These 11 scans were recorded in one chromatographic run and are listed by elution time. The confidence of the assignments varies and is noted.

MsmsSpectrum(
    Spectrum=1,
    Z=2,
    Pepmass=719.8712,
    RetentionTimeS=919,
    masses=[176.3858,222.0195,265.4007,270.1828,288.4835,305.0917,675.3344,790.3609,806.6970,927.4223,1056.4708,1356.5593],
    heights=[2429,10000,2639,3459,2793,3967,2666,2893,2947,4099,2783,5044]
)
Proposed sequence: IGVLEHDEEKGGR
Confidence: highly likely
Runners-up: none found
Species: Sordaria macrospora | Observed mass: 1437.728 Da
Assigned peaks:
  270.1828 b3
  675.3344 y6
  790.3609 y7
  927.4223 y8
  1056.4708 y9

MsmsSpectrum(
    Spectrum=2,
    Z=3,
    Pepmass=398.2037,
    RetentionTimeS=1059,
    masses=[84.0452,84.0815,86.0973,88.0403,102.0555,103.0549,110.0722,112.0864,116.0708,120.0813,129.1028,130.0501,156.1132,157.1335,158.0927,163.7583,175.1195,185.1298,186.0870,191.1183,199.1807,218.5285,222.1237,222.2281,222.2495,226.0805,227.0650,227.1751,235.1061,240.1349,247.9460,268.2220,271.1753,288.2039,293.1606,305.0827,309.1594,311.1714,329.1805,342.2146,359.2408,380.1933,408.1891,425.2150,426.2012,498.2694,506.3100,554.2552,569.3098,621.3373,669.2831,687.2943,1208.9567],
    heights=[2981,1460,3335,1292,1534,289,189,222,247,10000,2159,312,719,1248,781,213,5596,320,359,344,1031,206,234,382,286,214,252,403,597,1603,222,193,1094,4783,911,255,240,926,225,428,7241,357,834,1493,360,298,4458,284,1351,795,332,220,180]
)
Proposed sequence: EKANEDFAIR
Confidence: almost certain
Runners-up: none found
Species: Sordaria macrospora | Observed mass: 1191.589 Da
Assigned peaks:
  84.0452 E-H2O immonium
  84.0815 K-NH3 immonium
  86.0973 L/I immonium
  88.0403 D immonium
  102.0555 a1
  112.0864 R-NH3 immonium
  120.0813 F immonium
  157.1335 int(AI-CO)
  158.0927 y1-NH3
  175.1195 y1
  185.1298 int(AI)
  186.0870 int(AN)
  240.1349 b2-H2O
  271.1753 y2-NH3
  288.2039 y2
  311.1714 y5++
  329.1805 b3
  342.2146 y3-NH3
  359.2408 y3
  425.2150 b4-H2O
  426.2012 b4-NH3
  506.3100 y4
  554.2552 b5-H2O
  621.3373 y5
  669.2831 b6-H2O
  687.2943 b6

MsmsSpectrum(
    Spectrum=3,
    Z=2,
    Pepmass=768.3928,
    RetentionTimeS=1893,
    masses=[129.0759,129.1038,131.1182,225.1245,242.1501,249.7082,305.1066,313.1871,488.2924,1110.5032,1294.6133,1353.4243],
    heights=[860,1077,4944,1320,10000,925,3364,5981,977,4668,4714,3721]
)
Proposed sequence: LQALSDEYQNLNK
Confidence: highly likely
Runners-up: none found
Species: Sordaria macrospora | Observed mass: 1534.771 Da
Assigned peaks:
  129.1038 y1-H2O
  225.1245 b2-NH3
  242.1501 b2
  313.1871 b3
  488.2924 y4
  1110.5032 y9
  1294.6133 y11

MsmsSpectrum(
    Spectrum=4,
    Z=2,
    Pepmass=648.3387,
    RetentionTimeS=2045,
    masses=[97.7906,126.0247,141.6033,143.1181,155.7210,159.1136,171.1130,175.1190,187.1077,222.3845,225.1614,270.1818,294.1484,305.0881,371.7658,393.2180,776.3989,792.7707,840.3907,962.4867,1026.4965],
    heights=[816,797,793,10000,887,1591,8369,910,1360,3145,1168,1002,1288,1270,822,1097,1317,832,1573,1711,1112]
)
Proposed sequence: AVVSVNDAFVM(+15.99)K
Confidence: highly likely
Runners-up: none found
Species: Sordaria macrospora | Observed mass: 1294.663 Da
Assigned peaks:
  143.1181 a2
  159.1136 int(VS-CO)
  171.1130 b2
  187.1077 int(VS)
  270.1818 b3
  294.1484 y2
  393.2180 y3
  776.3989 y7-CH4SO
  840.3907 y7
  1026.4965 y9

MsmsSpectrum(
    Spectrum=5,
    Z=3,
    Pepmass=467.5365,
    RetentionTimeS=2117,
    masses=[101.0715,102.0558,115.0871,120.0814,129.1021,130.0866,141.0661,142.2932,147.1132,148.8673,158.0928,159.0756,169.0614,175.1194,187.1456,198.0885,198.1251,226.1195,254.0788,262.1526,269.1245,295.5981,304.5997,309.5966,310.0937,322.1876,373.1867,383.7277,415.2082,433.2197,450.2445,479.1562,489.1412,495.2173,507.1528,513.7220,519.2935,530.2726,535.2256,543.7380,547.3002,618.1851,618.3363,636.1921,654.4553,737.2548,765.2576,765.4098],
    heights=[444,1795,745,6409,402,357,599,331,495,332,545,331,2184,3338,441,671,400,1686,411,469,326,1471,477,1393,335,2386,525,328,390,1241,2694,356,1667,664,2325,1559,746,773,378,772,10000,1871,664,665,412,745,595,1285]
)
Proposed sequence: TTEQM(+15.99)HM(+15.99)TYAR
Confidence: about even
Runners-up: none found
Observed mass: 1399.588 Da
Assigned peaks:
  101.0715 Q immonium
  102.0558 E immonium
  158.0928 y1-NH3
  175.1194 y1
  535.2256 y8++

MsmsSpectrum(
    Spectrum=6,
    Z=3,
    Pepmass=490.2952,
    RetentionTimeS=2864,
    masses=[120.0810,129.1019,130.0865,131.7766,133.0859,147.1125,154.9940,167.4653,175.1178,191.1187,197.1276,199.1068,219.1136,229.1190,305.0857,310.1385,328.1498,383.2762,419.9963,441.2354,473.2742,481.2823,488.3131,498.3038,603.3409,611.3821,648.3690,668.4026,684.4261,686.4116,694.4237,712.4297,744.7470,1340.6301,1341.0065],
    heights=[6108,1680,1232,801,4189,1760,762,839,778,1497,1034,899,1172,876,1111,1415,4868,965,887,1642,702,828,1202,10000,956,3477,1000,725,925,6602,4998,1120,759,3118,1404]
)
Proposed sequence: RLIDLTAPTEIVK
Confidence: almost certain
Runners-up: none found
Species: Sordaria macrospora | Observed mass: 1467.864 Da
Assigned peaks:
  129.1019 y1-H2O
  130.0865 y1-NH3
  147.1125 y1
  199.1068 int(PT)
  229.1190 int(ID)
  310.1385 int(PTE-H2O)
  328.1498 int(PTE)
  383.2762 b3
  441.2354 int(PTEI)
  481.2823 b4-NH3
  488.3131 y4
  498.3038 b4
  603.3409 b11-H2O++
  611.3821 b5
  648.3690 y12-NH3++
  668.4026 y6-H2O
  686.4116 y6
  694.4237 b6-H2O
  712.4297 b6

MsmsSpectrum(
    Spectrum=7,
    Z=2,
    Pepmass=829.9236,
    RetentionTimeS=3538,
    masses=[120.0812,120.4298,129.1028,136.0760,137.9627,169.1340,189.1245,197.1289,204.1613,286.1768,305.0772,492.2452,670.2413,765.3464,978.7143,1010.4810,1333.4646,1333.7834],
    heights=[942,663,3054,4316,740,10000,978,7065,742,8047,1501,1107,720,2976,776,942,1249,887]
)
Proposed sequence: AYKELEEFVYTPVA
Confidence: highly likely
Runners-up: none found
Species: Sordaria macrospora | Observed mass: 1657.833 Da
Assigned peaks:
  120.0812 F immonium
  136.0760 Y immonium
  189.1245 y2
  286.1768 y3
  492.2452 b4
  1010.4810 b8

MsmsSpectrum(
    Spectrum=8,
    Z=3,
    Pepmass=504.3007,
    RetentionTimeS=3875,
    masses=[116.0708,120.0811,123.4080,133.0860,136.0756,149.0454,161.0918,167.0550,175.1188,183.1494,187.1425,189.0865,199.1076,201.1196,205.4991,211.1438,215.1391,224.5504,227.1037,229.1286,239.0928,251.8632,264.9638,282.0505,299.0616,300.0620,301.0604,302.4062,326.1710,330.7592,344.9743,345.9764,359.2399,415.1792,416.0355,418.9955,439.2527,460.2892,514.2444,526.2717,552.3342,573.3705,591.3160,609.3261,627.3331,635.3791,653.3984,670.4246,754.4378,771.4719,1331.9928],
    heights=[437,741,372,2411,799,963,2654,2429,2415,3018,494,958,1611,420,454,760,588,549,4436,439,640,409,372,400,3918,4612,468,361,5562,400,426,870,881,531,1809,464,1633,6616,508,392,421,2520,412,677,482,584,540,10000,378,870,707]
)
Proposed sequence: TSPEVLLTPLTIAR
Confidence: almost certain
Runners-up: none found
Species: Sordaria macrospora | Observed mass: 1509.880 Da
Assigned peaks:
  161.0918 a2
  175.1188 y1
  183.1494 int(PL-CO)
  187.1425 int(LT-CO)
  189.0865 b2
  199.1076 int(TP)
  211.1438 int(PL)
  215.1391 int(LT)
  227.1037 int(PE)
  229.1286 y2-NH3
  326.1710 int(PEV)
  359.2399 y3
  415.1792 b4
  439.2527 int(PEVL)
  460.2892 y4
  514.2444 b5
  552.3342 int(PEVLL)
  573.3705 y5
  609.3261 b6-H2O
  627.3331 b6
  653.3984 y6-NH3
  670.4246 y6
  754.4378 y7-NH3
  771.4719 y7

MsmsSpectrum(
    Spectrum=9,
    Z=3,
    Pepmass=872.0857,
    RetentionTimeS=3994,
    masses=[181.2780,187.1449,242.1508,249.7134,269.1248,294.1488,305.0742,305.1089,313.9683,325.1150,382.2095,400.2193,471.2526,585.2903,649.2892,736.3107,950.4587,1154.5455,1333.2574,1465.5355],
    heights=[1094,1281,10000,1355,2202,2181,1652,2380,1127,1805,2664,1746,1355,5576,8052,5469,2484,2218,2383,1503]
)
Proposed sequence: GAIISAAGDSTWAATSGFTLSPEEM(+15.99)K
Confidence: about even
Runners-up: none found
Observed mass: 2613.235 Da
Assigned peaks:
  242.1508 b3
  294.1488 y2
  585.2903 y5-CH4SO
  649.2892 y5
  950.4587 y8
  1154.5455 y10

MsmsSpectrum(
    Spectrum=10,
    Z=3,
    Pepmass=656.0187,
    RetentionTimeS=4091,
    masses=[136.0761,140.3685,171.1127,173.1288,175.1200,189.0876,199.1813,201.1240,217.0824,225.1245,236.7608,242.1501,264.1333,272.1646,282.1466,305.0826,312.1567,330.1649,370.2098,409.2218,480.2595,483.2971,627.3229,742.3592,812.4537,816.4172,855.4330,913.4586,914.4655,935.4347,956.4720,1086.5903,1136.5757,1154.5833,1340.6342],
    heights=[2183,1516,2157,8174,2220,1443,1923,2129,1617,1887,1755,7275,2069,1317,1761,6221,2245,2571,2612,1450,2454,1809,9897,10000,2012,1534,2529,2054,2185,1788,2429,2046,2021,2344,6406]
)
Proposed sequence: LQQLSELPTTIDFAAYR
Confidence: almost certain
Runners-up: none found
Species: Sordaria macrospora | Observed mass: 1965.034 Da
Assigned peaks:
  136.0761 Y immonium
  173.1288 int(LS-CO)
  175.1200 y1
  189.0876 int(SE-CO)
  201.1240 int(LS)
  217.0824 int(SE)
  225.1245 b2-NH3
  242.1501 b2
  312.1567 int(LSE-H2O)
  330.1649 int(LSE)
  370.2098 b3
  409.2218 y3
  480.2595 y4
  483.2971 b4
  627.3229 y5
  742.3592 y6
  812.4537 b7
  855.4330 y7
  956.4720 y8
  1136.5757 y10-H2O
  1154.5833 y10

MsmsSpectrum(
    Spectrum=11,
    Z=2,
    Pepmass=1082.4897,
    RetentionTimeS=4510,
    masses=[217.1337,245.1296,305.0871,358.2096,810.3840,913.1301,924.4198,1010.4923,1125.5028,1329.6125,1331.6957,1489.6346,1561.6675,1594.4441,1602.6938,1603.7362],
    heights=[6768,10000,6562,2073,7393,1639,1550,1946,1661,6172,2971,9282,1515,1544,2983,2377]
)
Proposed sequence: TSEPFIC(+57.02)GFDSIGC(+57.02)IDFAK
Confidence: highly likely
Runners-up: none found
Species: Sordaria macrospora | Observed mass: 2162.965 Da
Assigned peaks:
  358.2096 int(PFI)
  810.3840 y7
  1010.4923 y9
  1125.5028 y10
  1329.6125 y12
  1489.6346 y13
  1602.6938 y14

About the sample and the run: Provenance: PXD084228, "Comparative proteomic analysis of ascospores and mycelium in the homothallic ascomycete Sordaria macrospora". Derived from Sordaria macrospora. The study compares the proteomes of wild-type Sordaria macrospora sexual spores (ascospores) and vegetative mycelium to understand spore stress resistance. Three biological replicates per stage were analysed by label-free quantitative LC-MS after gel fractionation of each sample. Mycelium (liquid SWG, 4 days) or ascospores (solid SWG, 9-12 days) ground in liquid nitrogen, lysed; 12% SDS-PAGE lanes cut into 6 slices, in-gel digestion, C18 STAGE tips; nanoLC C18 on Q Exactive HF, data-dependent top-10 HCD. The sample: genotype: wild type; medium: SWG medium. Proteins were proteolysed with trypsin. The fragmentation method was HCD, and the measurements were made on Q Exactive HF.